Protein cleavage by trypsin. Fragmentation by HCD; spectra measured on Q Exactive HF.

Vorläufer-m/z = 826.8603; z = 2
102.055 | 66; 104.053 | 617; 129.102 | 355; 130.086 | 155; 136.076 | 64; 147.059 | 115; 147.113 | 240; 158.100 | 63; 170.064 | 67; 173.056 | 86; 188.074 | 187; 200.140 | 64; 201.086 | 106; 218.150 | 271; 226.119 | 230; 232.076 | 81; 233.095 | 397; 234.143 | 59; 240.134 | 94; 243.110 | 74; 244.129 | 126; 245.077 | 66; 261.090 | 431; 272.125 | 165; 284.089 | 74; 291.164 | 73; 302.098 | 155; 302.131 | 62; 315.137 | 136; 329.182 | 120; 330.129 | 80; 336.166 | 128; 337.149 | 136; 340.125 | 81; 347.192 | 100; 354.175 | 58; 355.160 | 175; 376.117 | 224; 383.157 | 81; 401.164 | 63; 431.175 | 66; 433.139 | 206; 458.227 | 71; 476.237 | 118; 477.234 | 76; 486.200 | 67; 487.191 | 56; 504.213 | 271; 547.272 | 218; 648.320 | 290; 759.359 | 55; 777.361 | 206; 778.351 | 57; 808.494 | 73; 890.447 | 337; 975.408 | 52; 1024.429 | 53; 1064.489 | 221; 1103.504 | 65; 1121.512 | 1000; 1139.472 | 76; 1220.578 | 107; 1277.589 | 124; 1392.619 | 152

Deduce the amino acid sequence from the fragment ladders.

The precursor has m/z 826.8603 and charge 2+, which gives a neutral mass of 1651.706 Da.

y ions read from the C-terminal end; the starting point is water plus a proton (19.018):
y1 147.113: +128.095 = K
y2 218.150: +71.037 = A
y3 347.192: +129.042 = E
y4 476.237: +129.045 = E
y5 547.272: +71.035 = A
y6 648.320: +101.048 = T
y7 777.361: +129.041 = E
y8 890.447: +113.086 = L/I
y ion 1064.489: +174.042 = an unresolved gap
y ion 1121.512: +57.023 = G
y ion 1220.578: +99.066 = V
y ion 1392.619: +172.041 = maybe D + G; order not shown
Intact peptide (MH+) less the final y ion: 260.09 = maybe E + M; order not shown

Series: b; read from: N-terminus; start: a proton (1.007):
b2 261.090: +260.083 = maybe E + M; order not shown
b3 376.117: +115.027 = D
b4 433.139: +57.022 = G

Result: <260.083>DGVG<174.042>LETAEEAK, incomplete where a mass is shown. Any L could be I.

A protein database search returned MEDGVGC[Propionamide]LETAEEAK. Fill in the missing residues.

Gap 260.083 -> ME (260.083)
Gap 174.042 -> C[Propionamide] (174.046)
Total: 1651.707 Da calculated, 1651.706 Da from the precursor.

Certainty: strong
Fragment ions:
ion	m/z
Imm-E	102.055
Imm-M	104.053
y1-H2O	129.102
y1-NH3	130.086
y1	147.113
internal-DG	173.056
y2-H2O	200.140
internal-AE	201.086
y2	218.150
internal-GC[Propionamide]	232.076
a2	233.095
internal-ED	245.077
b2	261.090
internal-DGV	272.125
internal-EDG-H2O	284.089
internal-EDG	302.098
y3-H2O	329.182
internal-AEE	330.129
y3	347.192
b3	376.117
internal-EDGV	401.164
internal-ETAE	431.175
b4	433.139
y4-H2O	458.227
y4	476.237
y5	547.272
y6	648.320
y7-H2O	759.359
y7	777.361
y8	890.447
y9	1064.489
y10-H2O	1103.504
y10	1121.512
y11	1220.578
y13	1392.619